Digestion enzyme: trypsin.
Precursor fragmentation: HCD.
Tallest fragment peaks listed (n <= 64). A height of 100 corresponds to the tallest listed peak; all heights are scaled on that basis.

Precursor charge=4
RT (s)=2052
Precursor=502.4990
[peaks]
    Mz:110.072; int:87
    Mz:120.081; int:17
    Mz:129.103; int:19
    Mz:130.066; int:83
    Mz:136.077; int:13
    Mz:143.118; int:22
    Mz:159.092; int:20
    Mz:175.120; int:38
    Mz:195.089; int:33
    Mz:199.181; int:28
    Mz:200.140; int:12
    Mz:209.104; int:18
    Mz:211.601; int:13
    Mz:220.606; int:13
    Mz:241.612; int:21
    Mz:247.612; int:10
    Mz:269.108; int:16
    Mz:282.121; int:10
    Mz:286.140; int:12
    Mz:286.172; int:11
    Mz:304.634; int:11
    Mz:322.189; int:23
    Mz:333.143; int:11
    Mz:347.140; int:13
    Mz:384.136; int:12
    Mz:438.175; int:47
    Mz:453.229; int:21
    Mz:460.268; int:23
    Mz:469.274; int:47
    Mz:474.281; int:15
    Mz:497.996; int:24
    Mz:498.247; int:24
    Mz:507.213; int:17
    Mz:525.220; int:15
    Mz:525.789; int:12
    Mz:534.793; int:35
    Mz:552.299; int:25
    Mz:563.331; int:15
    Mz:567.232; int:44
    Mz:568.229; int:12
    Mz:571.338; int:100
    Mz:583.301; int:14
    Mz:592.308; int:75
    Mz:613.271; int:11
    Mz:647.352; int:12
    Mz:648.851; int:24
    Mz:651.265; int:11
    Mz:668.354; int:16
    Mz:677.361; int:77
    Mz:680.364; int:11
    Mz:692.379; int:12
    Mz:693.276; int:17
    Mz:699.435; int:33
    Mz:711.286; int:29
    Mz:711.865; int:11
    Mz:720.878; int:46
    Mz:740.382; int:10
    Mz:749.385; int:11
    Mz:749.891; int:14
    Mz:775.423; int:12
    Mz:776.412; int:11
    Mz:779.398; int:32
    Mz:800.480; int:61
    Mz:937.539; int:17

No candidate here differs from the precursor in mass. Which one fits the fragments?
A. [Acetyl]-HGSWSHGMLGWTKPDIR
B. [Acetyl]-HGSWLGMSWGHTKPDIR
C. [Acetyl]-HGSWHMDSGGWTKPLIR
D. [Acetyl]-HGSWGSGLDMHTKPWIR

D
b and y ions matched to peaks: 2 for A, 2 for B, 2 for C and 16 for D.

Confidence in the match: firm, 99%
Ion assignments: 175.120 is y1; 474.281 is y3; 571.338 is y4; 286.172 is y4++; 699.435 is y5; 800.480 is y6; 937.539 is y7; 469.274 is y7++; 534.793 is y8++; 592.308 is y9++; 648.851 is y10++; 677.361 is y11++; 720.878 is y12++; 749.385 is y13++; 567.232 is b5; 711.286 is b7; 460.268 is y7-H2O++; 525.789 is y8-H2O++; 583.301 is y9-H2O++; 668.354 is y11-H2O++; 711.865 is y12-H2O++; 740.382 is y13-H2O++; 693.276 is b7-H2O; 347.140 is b7-H2O++; 209.104 is a2; 497.996 is parent-H2O++++; 498.247 is parent-NH3++++; 269.108 is int MH; 286.140 is int GLD; 384.136 is int DMH; 110.072 is Imm-H; 159.092 is Imm-W; 749.891 is y13++ isotope